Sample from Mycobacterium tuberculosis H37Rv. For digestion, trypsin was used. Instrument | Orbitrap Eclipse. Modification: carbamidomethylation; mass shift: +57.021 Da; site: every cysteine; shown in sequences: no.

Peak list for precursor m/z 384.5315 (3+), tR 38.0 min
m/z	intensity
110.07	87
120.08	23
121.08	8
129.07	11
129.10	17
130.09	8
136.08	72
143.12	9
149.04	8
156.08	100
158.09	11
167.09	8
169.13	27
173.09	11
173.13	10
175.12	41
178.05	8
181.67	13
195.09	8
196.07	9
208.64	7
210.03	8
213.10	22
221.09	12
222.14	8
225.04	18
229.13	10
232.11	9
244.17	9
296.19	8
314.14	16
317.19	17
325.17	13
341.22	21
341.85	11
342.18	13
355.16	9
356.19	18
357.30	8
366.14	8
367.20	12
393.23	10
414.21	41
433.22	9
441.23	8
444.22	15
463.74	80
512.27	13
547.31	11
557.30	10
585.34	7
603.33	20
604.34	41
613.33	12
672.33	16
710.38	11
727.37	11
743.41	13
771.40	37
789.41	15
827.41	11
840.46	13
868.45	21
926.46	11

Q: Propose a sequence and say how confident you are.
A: GAPVDRLETGH
Probability: 99%
Other contenders: none close

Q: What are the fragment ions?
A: 156.08 y1; 213.10 y2; 314.14 y3; 827.41 y7; 414.21 y7^2; 926.46 y8; 463.74 y8^2; 512.27 y9^2; 341.85 y9^3; 129.07 b2; 195.09 y2-18; 710.38 internal PVDRLE; 110.07 immonium H; 342.18 y9^3+i